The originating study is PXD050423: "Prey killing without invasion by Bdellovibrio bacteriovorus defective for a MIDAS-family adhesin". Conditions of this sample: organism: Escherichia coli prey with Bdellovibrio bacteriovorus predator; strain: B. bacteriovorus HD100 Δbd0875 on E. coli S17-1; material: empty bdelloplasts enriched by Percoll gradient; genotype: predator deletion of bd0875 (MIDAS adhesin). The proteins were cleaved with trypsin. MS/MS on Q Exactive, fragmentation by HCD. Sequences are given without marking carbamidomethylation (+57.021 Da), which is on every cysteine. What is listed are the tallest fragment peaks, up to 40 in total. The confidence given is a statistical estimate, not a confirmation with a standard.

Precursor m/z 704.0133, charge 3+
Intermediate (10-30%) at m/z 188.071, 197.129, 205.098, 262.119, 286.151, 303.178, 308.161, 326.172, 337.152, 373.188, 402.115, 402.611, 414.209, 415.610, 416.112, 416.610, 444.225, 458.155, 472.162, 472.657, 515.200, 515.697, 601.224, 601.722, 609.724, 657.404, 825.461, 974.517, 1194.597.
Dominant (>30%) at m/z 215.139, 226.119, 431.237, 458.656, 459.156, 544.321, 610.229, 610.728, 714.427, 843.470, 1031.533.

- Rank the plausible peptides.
  EITEPQFAYGMEGLLQQR
Est. probability: 0.99

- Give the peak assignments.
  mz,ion
714.427,y6
544.321,y4
226.119,int PQ
843.470,y7
1031.533,y9
215.139,a2
431.237,y3
373.188,int PQF
1194.597,y10
444.225,int PQFA
974.517,y8
303.178,y2
657.404,y5
326.172,b3-H2O
286.151,y2-NH3
825.461,y7-H2O
414.209,y3-NH3